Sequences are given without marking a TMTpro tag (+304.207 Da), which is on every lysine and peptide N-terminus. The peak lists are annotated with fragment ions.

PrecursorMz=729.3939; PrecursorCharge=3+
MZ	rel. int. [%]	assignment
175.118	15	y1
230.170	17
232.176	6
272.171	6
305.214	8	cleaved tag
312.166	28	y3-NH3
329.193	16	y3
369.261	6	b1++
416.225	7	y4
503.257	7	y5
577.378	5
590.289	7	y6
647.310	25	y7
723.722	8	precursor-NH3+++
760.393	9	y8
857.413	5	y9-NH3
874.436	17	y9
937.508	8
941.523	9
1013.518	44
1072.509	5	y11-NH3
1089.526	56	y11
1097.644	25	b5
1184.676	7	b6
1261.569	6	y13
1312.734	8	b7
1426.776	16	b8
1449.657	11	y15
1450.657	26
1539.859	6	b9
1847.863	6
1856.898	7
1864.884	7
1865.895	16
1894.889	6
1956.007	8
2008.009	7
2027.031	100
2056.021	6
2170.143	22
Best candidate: KSTGDSQNLGSSSPGR
Certainty: secure
Modified residues: only the fixed ones
Calculated monoisotopic mass: 2185.1584 Da
Matched intensity: 49%
Bond coverage: 12 of 15
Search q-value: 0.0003
Taxon: Mus musculus
Observed mass: 2185.160 Da
Residues the ladder does not order: S2-T3, G4-D5, P14-G15

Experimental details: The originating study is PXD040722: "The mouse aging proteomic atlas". Organism(s): Mus musculus. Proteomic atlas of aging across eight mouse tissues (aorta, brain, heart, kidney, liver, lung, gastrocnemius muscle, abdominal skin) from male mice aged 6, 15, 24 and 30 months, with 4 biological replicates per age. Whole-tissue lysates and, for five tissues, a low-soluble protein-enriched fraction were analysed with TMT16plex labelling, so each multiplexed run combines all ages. Recorded for this sample: strain: C57BL/6J; genotype: wild type; mixed in run: ages 6, 15, 24 and 30 months. Cleavage enzyme: trypsin. For these measurements the instrument was Orbitrap Fusion Lumos.